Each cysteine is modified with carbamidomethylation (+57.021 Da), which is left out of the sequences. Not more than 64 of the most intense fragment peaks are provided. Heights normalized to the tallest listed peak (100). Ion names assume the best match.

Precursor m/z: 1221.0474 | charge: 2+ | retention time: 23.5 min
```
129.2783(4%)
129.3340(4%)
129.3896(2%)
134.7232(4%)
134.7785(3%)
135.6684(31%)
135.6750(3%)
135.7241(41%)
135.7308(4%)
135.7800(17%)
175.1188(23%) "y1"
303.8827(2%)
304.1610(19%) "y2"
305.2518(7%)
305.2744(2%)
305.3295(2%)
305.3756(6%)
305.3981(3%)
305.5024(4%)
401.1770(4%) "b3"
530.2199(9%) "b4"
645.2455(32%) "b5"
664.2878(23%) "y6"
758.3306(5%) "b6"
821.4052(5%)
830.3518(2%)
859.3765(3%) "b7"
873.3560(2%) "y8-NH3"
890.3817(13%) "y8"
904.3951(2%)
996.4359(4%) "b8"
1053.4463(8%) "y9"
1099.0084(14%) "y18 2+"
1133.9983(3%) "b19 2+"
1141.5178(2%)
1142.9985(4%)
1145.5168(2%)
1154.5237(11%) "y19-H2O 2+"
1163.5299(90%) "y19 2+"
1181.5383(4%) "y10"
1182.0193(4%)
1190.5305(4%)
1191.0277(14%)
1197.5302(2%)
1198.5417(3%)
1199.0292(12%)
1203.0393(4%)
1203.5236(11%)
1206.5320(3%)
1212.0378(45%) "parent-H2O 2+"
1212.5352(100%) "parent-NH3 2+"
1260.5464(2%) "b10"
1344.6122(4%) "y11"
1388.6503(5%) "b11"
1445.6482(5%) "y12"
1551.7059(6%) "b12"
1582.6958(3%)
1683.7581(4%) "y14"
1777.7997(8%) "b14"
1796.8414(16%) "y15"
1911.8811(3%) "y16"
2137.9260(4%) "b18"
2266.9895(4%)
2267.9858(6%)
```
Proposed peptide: DEREDITHTYKYPEGSSEER [near certain, 99%]
Mods: none
Formula: C102H153N29O41
Monoisotopic mass: 2440.0779 Da
Mass error: +1.0 ppm
Intensity explained: 68%
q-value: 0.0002
Species: Homo sapiens
Neutral mass: 2440.080 Da
Residues whose order the peaks leave open: P13-E14, G15-E18

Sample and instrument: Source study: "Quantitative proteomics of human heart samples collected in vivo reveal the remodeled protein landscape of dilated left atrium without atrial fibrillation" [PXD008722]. The material is from Homo sapiens. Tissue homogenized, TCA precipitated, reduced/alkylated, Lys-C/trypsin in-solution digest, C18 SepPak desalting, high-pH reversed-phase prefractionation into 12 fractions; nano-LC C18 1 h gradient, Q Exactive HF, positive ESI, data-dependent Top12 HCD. The sample: material: right atrium biopsy; clinical group: mitral valve regurgitation; fraction: 11. Cleaved with trypsin. The fragmentation method was HCD.